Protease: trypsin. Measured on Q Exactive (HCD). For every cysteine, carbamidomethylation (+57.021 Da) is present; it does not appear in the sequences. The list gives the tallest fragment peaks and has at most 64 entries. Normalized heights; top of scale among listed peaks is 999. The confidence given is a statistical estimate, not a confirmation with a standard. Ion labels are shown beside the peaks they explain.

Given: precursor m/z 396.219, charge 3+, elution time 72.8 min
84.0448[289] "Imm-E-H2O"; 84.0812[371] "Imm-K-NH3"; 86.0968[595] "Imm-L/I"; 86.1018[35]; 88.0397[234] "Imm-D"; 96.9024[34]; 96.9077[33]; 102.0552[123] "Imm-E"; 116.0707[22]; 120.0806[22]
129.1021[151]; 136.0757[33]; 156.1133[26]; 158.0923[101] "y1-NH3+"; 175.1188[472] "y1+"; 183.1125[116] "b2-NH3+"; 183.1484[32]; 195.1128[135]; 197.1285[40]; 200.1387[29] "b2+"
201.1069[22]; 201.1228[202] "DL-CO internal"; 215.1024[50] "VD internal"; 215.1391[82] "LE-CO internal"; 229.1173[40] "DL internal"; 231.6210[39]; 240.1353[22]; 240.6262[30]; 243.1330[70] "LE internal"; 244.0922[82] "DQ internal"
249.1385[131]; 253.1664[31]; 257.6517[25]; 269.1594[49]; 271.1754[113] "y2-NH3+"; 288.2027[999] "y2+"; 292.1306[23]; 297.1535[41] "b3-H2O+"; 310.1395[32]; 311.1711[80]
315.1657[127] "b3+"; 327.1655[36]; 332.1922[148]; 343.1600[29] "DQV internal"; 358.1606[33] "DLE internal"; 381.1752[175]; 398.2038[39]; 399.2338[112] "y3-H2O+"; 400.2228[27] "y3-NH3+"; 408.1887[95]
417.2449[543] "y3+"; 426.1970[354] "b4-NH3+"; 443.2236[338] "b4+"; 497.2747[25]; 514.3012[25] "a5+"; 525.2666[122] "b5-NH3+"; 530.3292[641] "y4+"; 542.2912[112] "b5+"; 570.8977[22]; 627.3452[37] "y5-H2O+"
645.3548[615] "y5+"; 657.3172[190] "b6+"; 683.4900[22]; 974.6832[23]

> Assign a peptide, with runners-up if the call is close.
#1 KADQVDLEIR 0.99

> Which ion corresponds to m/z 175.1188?
m/z 175.1188 is identified as y1+, representing the last residue (R), charge 1+.

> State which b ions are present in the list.
b2, b3, b4, b5 and b6.

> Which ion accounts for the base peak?
It is y2+ at m/z 288.2027: the last 2 residues (IR), charge 1+.

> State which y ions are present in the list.
y1, y2, y3, y4 and y5.